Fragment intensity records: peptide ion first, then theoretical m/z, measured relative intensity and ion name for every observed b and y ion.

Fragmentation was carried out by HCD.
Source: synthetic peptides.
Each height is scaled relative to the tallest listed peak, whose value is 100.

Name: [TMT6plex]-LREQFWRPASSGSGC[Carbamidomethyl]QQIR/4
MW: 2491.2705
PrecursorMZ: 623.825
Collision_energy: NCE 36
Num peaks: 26
175.1190 88 y1
250.1813 12 b2++
288.2030 25 y2
415.9066 25 b7+++
416.2616 38 y3
452.2661 12 b5++
544.3202 62 y4
577.9758 12 b13+++
596.9830 50 b14+++
623.3563 100 b7++
650.3265 50 b15+++
693.0127 38 b16+++
704.3508 38 y5
735.6989 25 b17+++
761.3723 62 y6
773.3936 12 b18+++
795.3837 12 y14++
848.4043 25 y7
868.9179 25 y15++
894.9708 25 b14++
905.4258 38 y8
932.9472 12 y16++
992.4578 25 y9
1039.0154 12 b16++
1079.4899 25 y10
1247.5797 25 y12

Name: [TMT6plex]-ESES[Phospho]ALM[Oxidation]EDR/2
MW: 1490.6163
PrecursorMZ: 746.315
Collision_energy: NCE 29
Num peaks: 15
175.1190 100 y1
290.1459 66 y2
359.2128 41 b1
419.1885 20 y3
446.2448 13 b2
566.2239 16 y4
575.2874 29 b3
679.3079 26 y5
750.3451 41 y6
813.3229 4 b5
917.3434 5 y7
926.4070 20 b6
1073.4424 6 b7
1133.4181 7 y9
1317.5118 11 b9

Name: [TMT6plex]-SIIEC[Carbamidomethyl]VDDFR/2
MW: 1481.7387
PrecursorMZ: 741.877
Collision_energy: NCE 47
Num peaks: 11
175.1190 48 y1
317.2022 51 b1
322.1874 100 y2
430.2863 37 b2
437.2143 10 y3
543.3704 20 b3
552.2413 1 y4
672.4130 18 b4
811.3403 2 y6
832.4436 3 b5
940.3829 1 y7

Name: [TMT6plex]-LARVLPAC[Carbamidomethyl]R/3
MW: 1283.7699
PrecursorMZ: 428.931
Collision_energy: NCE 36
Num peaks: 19
175.1190 35 y1
252.1234 17 y4++
285.6999 45 b3++
335.1496 5 y2
335.2341 9 b4++
343.2543 16 b1
391.7761 29 b5++
406.1867 14 y3
414.2914 15 b2
436.2502 2 y7++
440.3025 15 b6++
471.7687 7 y8++
475.8211 27 b7++
503.2395 100 y4
555.8364 10 b8++
616.3235 21 y5
715.3920 19 y6
782.5450 2 b5
950.6348 1 b7

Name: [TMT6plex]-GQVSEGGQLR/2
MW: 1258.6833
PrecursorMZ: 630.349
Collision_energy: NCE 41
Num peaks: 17
175.1190 100 y1
287.1917 26 b1
288.2030 8 y2
415.2502 58 b2
416.2616 5 y3
473.2831 5 y4
514.3187 52 b3
530.3045 65 y5
601.3507 36 b4
659.3471 9 y6
730.3933 38 b5
746.3792 32 y7
787.4147 25 b6
844.4362 43 b7
845.4476 25 y8
972.4948 49 b8
973.5061 17 y9

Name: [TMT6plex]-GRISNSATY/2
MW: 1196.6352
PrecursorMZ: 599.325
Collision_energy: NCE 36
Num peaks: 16
182.0812 57 y1
283.1288 68 y2
322.2081 4 b4++
354.1660 1 y3
379.2296 18 b5++
422.7455 64 b6++
443.2928 6 b2
458.2641 85 b7++
508.7880 100 b8++
556.3768 3 b3
643.4089 6 b4
757.4518 11 b5
844.4838 20 b6
911.4581 2 y8
915.5209 37 b7
1016.5686 12 b8

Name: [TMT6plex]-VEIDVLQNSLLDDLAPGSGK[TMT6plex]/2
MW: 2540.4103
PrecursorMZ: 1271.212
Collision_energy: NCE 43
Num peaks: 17
329.2386 20 b1
376.2757 7 y1
433.2972 8 y2
458.2812 40 b2
520.3292 8 y3
571.3653 10 b3
577.3507 6 y4
674.4034 76 y5
686.3922 100 b4
745.4406 12 y6
785.4606 31 b5
858.5247 5 y7
898.5447 16 b6
973.5516 4 y8
1026.6033 7 b7
1140.6462 4 b8
1227.6782 3 b9

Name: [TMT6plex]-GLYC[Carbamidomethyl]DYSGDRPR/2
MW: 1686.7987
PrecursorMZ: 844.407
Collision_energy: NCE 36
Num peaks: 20
175.1190 18 y1
272.1717 52 y2
287.1917 23 b1
400.2757 31 b2
428.2728 67 y3
563.3391 20 b3
600.3212 3 y5
687.3533 4 y6
708.8244 15 b10++
723.3697 8 b4
757.3508 19 b11++
838.3967 100 b5
850.4166 35 y7
1001.4600 9 b6
1088.4921 10 b7
1125.4742 5 y9
1145.5134 5 b8
1260.5404 56 b9
1416.6415 5 b10
1513.6943 13 b11

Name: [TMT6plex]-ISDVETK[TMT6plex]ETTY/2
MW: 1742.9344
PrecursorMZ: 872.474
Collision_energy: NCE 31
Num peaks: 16
343.2543 56 b1
430.2863 15 b2
545.3132 100 b3
616.3685 32 b7++
644.3817 20 b4
680.8898 80 b8++
731.4137 62 b9++
773.4243 58 b5
781.9375 72 b10++
870.4770 22 y5
874.4719 21 b6
971.5247 38 y6
1100.5673 34 y7
1199.6357 81 y8
1314.6626 21 y9
1401.6947 92 y10

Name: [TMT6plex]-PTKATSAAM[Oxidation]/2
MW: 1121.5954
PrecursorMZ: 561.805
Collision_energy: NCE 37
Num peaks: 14
166.0532 100 y1
237.0903 47 y2
308.1275 10 y3
314.2050 28 b4++
364.7289 9 b5++
408.2448 8 b6++
443.7634 9 b7++
479.2820 9 b8++
556.3656 30 b3
627.4027 36 b4
728.4504 24 b5
815.4824 29 b6
886.5195 37 b7
957.5566 21 b8

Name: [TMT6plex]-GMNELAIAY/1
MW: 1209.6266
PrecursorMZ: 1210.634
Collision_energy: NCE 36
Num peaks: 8
287.1917 11 b1
418.2321 12 b2
532.2751 26 b3
661.3177 100 b4
774.4017 74 b5
845.4388 64 b6
958.5229 10 b7
1029.5601 2 b8

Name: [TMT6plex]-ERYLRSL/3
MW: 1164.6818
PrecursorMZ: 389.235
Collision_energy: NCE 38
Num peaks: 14
132.1019 34 y1
219.1339 21 y2
258.1606 100 b2++
326.1949 14 y5++
339.6923 36 b3++
359.2128 50 b1
375.2350 90 y3
396.2343 32 b4++
404.2454 26 y6++
474.2849 11 b5++
488.3191 67 y4
651.3824 41 y5
678.3773 4 b3
791.4613 13 b4